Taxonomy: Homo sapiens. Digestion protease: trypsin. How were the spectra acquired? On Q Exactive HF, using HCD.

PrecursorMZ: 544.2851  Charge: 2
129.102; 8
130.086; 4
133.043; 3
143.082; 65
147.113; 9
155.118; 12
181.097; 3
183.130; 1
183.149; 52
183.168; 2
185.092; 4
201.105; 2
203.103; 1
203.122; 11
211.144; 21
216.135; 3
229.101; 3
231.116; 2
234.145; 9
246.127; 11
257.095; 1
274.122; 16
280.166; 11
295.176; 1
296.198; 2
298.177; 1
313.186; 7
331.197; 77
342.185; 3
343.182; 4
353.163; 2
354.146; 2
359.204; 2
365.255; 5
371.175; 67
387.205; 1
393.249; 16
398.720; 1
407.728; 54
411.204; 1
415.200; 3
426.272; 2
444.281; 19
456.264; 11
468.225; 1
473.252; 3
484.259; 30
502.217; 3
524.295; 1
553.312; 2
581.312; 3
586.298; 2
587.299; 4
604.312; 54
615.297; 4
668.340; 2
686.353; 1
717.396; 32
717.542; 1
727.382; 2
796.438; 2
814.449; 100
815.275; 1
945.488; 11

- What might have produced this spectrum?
  [Carbamyl]-VMPIC[Carbamidomethyl]LPSK
How sure: very likely, 90%

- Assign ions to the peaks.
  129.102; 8 y1-H2O+
130.086; 4 y1-NH3+
133.043; 3 immonium C(cam)
143.082; 65 b1+
147.113; 9 y1+
155.118; 12 unknown
181.097; 3 unknown
183.130; 1 unknown
183.149; 52 internal-PI-CO
183.168; 2 unknown
185.092; 4 internal-PS
201.105; 2 internal-MP-CO
203.103; 1 unknown
203.122; 11 unknown
211.144; 21 internal-PI
216.135; 3 y2-H2O+
229.101; 3 internal-MP
231.116; 2 unknown
234.145; 9 y2+
246.127; 11 a2+
257.095; 1 unknown
274.122; 16 b2+
280.166; 11 internal-LPS-H2O
295.176; 1 unknown
296.198; 2 unknown
298.177; 1 internal-LPS
313.186; 7 y3-H2O+
331.197; 77 y3+
342.185; 3 internal-MPI
343.182; 4 a3+
353.163; 2 b3-H2O+
354.146; 2 unknown
359.204; 2 y6++
365.255; 5 unknown
371.175; 67 b3+
387.205; 1 internal-IC[Carbamidomethyl]L
393.249; 16 unknown
398.720; 1 y7-H2O++
407.728; 54 y7++
411.204; 1 unknown
415.200; 3 unknown
426.272; 2 y4-H2O+
444.281; 19 y4+
456.264; 11 a4+
468.225; 1 unknown
473.252; 3 y8++
484.259; 30 b4+
502.217; 3 internal-MPIC[Carbamidomethyl]
524.295; 1 unknown
553.312; 2 unknown
581.312; 3 internal-PIC[Carbamidomethyl]LP
586.298; 2 y5-H2O+
587.299; 4 unknown
604.312; 54 y5+
615.297; 4 unknown
668.340; 2 internal-PIC[Carbamidomethyl]LPS
686.353; 1 unknown
717.396; 32 y6+
717.542; 1 unknown
727.382; 2 unknown
796.438; 2 y7-H2O+
814.449; 100 y7+
815.275; 1 unknown
945.488; 11 y8+

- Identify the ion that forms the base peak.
  What appears at m/z 814.449 is y7+, namely the last 7 residues (PICLPSK), charge 1+.

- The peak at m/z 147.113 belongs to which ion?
  For m/z 147.113, the assignment is y1+: the last residue (K), charge 1+.

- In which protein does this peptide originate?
  Haptoglobin (HP, P00738), residues 262 to 270; number of other genes with the same peptide: 1.

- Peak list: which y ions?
  y1, y2, y3, y4, y5, y6, y7 and y8.